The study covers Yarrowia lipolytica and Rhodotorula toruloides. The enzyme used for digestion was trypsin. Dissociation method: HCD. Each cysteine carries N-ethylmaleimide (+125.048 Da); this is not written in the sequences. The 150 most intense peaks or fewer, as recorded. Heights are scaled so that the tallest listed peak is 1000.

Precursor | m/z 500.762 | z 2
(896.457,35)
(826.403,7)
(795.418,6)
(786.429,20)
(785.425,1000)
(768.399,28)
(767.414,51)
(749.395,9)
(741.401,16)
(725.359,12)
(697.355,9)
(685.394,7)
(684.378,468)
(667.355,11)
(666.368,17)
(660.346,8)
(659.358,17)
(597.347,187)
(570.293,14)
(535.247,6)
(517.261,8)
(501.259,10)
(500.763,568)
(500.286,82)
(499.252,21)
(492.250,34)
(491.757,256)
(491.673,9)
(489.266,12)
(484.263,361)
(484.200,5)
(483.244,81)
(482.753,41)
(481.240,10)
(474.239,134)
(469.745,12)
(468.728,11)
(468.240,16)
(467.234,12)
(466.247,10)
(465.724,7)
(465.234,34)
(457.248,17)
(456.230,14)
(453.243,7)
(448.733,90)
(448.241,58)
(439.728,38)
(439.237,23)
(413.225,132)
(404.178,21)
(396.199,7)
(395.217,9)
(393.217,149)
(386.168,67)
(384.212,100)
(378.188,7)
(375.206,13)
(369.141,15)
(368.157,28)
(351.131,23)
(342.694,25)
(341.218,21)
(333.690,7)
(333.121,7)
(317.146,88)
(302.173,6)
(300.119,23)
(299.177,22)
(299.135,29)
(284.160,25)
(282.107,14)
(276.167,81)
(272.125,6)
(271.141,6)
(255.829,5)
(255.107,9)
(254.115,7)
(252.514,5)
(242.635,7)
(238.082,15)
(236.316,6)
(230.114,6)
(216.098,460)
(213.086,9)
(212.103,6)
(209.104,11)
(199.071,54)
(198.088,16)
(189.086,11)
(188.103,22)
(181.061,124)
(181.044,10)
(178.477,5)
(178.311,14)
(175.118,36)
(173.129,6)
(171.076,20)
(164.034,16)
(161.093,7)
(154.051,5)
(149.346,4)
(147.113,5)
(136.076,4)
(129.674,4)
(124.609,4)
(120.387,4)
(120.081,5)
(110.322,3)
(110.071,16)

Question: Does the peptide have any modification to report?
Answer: Negative.

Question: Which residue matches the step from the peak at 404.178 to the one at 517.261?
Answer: Delta = 113.083; match: leucine or isoleucine (L/I) (residue mass 113.084).

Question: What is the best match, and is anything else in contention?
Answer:
1. SQTSIAHTR [99%]

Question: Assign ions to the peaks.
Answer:
y1	175.118
y2	276.167
y3	413.225
y4	484.263
y4++	242.635
y5	597.347
y5++	299.177
y6	684.378
y6++	342.694
y7	785.425
y7++	393.217
y8++	457.248
b2	216.098
b3	317.146
b4	404.178
b5	517.261
b7	725.359
b8	826.403
y3-H2O	395.217
y3-NH3	396.199
y4-H2O	466.247
y4-NH3	467.234
y6-H2O	666.368
y6-NH3	667.355
y6-H2O++	333.690
y7-H2O	767.414
y7-NH3	768.399
y7-H2O++	384.212
y8-NH3	896.457
y8-H2O++	448.241
y8-NH3++	448.733
b2-H2O	198.088
b2-NH3	199.071
b3-H2O	299.135
b3-NH3	300.119
b4-H2O	386.168
b6-H2O	570.293
a2	188.103
a5	489.266
precursor-H2O++	491.757
precursor-NH3++	492.250
precursor++	500.763
TS-CO internal	161.093
TS-H2O internal	171.076
TS internal	189.086
AH internal	209.104
QT-H2O internal	212.103
QT internal	230.114
TSI-H2O internal	284.160
TSI internal	302.173
imm. H	110.071
y7 M+1	786.429

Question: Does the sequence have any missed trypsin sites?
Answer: Missed cleavages: none.

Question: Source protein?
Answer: D-fructose-6-phosphate amidotransferase (FGENESH: predicted gene_2.173, A0A0K3C8F4, Rhodotorula toruloides), residues 2025 to 2033 (shared; other genes: 3).

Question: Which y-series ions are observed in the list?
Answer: y1, y2, y3, y4, y5, y6, y7 and y8.